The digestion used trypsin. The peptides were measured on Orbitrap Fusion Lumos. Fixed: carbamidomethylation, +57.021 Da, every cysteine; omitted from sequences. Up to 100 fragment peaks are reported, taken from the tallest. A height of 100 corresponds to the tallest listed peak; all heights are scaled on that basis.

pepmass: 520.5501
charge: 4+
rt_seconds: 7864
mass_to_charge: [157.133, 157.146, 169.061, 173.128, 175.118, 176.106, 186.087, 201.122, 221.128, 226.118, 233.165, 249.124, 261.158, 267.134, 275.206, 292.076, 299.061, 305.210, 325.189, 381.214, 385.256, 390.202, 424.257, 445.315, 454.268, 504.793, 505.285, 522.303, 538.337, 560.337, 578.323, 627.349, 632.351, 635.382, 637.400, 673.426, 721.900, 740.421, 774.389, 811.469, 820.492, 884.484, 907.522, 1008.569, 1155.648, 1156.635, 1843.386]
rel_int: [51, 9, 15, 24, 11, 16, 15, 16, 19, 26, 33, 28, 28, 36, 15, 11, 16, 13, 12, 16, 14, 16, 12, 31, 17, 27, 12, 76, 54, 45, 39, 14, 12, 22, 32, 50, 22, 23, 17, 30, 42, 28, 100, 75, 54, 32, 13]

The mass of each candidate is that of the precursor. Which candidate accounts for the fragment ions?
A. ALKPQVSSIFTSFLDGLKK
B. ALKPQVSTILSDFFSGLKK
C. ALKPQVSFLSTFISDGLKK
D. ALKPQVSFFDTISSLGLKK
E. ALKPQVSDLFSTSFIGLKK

The peptide is ALKPQVSSIFTSFLDGLKK (A). Matching b and y ions: 16 for A, 8 for B, 11 for C, 6 for D and 6 for E.

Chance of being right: 99%
Peak annotations: 157.133: a_2; 173.128: internal SI-CO; 201.122: internal SI; 221.128: internal FT-CO; 226.118: internal PQ; 249.124: internal FT; 261.158: b_5-NH3²⁺; 275.206: y_2; 325.189: internal PQV; 445.315: y_4; 454.268: y_8²⁺; 504.793: y_9²⁺; 538.337: b_5; 560.337: y_5; 578.323: y_10²⁺; 632.351: y_17³⁺; 637.400: b_6; 673.426: y_6; 721.900: y_13²⁺; 811.469: b_8; 820.492: y_7; 907.522: y_8; 1008.569: y_9; 1155.648: y_10